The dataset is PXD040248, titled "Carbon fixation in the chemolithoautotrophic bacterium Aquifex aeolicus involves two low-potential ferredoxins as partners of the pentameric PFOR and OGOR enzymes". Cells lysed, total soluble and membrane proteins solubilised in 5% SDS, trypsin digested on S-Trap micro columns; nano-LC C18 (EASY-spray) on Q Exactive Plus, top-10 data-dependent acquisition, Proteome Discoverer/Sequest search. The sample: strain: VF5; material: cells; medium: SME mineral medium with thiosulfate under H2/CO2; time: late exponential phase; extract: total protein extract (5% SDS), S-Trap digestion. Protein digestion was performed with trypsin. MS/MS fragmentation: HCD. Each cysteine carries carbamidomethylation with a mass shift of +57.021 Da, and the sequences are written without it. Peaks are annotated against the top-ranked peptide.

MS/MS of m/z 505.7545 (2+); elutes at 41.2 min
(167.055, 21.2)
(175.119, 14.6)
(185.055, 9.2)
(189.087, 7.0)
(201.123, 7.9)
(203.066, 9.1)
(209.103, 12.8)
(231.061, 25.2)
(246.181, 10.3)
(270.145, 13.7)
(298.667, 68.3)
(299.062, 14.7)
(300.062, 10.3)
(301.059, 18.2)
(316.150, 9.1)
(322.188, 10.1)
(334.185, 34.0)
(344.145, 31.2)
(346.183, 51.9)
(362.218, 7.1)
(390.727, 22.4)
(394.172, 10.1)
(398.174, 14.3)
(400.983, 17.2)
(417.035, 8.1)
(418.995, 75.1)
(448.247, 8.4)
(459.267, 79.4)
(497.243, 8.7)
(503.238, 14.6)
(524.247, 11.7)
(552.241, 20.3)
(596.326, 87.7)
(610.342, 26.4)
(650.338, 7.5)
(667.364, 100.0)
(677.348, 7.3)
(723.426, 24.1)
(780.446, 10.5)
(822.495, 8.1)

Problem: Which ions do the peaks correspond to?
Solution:
ion	m/z
y1	175.119
y3	346.183
y4	459.267
y5	596.326
y5(2+)	298.667
y6	667.364
y6(2+)	334.185
y7	780.446
y7(2+)	390.727
b2	231.061
b3	344.145
b5	552.241
y6-NH3	650.338
a2	203.066
a3	316.150
a5	524.247
parent-NH3(2+)	497.243
internal-AH	209.103
internal-IAH	322.188

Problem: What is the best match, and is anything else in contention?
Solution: DDIAHLGNR 0.99

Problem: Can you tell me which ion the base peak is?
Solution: The ion y6 accounts for m/z 667.364: the last 6 residues (AHLGNR), charge 1+.

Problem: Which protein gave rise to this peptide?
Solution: DNA-directed RNA polymerase subunit beta (rpoB, O67762), residues 523 to 531.

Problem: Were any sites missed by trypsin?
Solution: Zero.